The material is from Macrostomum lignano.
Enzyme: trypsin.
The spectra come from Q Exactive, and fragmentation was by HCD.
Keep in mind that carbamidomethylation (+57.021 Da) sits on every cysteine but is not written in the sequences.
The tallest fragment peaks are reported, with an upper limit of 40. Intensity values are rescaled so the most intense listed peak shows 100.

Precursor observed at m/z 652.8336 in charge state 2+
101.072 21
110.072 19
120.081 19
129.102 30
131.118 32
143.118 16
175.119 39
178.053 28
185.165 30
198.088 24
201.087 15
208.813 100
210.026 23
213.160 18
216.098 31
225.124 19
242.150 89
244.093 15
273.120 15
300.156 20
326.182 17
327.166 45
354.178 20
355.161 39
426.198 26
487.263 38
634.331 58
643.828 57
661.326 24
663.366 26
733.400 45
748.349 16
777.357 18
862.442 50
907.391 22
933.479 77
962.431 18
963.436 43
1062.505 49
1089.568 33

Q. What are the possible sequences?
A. QSGVAEVFGPGTR
Probability: 99%

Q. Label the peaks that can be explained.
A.
y9	933.479
y6	634.331
precursor-H2O(2+)	643.828
y8	862.442
y7	733.400
y1	175.119
b4-NH3	355.161
y5	487.263
y11	1089.568
b2	216.098
b5-NH3	426.198
b2-H2O	198.088
a1	101.072
b4-H2O	354.178
int(VAE)	300.156
immonium F	120.081
int(AE)	201.087
b3	273.120

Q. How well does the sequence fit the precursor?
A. The calculated value is m/z 652.8333, and the resulting error is +0.4 ppm.